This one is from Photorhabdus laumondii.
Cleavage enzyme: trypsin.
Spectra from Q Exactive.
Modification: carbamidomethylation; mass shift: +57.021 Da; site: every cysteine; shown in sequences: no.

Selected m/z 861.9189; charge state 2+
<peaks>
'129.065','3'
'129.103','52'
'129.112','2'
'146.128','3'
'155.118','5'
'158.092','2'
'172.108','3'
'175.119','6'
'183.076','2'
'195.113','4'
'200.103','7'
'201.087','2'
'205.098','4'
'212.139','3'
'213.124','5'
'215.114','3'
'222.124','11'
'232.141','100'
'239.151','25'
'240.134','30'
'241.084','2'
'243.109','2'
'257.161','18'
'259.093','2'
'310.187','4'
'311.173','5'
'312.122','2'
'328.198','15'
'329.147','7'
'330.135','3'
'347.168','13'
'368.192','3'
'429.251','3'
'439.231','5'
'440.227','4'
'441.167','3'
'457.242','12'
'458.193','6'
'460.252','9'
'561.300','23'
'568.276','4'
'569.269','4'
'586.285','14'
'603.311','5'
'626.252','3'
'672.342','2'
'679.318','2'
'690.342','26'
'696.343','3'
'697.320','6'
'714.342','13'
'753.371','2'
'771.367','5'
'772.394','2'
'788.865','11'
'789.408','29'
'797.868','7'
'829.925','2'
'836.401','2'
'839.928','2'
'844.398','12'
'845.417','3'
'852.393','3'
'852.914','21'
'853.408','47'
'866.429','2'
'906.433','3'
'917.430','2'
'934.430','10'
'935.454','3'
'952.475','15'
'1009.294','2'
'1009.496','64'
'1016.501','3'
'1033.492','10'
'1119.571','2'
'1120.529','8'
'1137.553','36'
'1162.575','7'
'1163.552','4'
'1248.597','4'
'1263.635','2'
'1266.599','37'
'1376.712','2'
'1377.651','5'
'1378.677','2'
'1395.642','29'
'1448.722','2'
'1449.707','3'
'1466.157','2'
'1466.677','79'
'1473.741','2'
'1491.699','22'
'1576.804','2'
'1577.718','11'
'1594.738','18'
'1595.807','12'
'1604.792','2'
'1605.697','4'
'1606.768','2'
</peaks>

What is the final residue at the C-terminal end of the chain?
R = arginine.

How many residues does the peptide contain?
Residue count: 15.

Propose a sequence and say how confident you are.
1) KQAEEQGYVETLDGR (99%)

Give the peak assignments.
175.119 (y1) | 232.141 (y2) | 347.168 (y3) | 460.252 (y4) | 561.300 (y5) | 690.342 (y6) | 789.408 (y7) | 952.475 (y8) | 1009.496 (y9) | 1137.553 (y10) | 1266.599 (y11) | 1395.642 (y12) | 1466.677 (y13) | 1594.738 (y14) | 797.868 (y14^2) | 257.161 (b2) | 328.198 (b3) | 457.242 (b4) | 586.285 (b5) | 714.342 (b6) | 771.367 (b7) | 934.430 (b8) | 1033.492 (b9) | 1491.699 (b13) | 158.092 (y1-17) | 215.114 (y2-17) | 935.454 (y8-17) | 1120.529 (y10-17) | 1248.597 (y11-18) | 1577.718 (y14-17) | 788.865 (y14-18^2) | 239.151 (b2-18) | 240.134 (b2-17) | 310.187 (b3-18) | 311.173 (b3-17) | 439.231 (b4-18) | 568.276 (b5-18) | 697.320 (b6-17) | 429.251 (a4) | 906.433 (a8) | 852.914 (prec-18^2) | 853.408 (prec-17^2) | 172.108 (int QA-28) | 183.076 (int AE-18) | 200.103 (int QA) | 201.087 (int AE) | 241.084 (int EE-18) | 259.093 (int EE) | 312.122 (int AEE-18) | 329.147 (int QAE) | 330.135 (int AEE) | 458.193 (int QAEE) | 129.112 (immonium R)

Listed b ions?
b2, b3, b4, b5, b6, b7, b8, b9 and b13.

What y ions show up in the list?
y1, y2, y3, y4, y5, y6, y7, y8, y9, y10, y11, y12, y13 and y14.

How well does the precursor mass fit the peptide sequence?
Against the calculated m/z of 861.9183, the error is +0.7 ppm.

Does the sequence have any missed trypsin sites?
1 in total, after K1.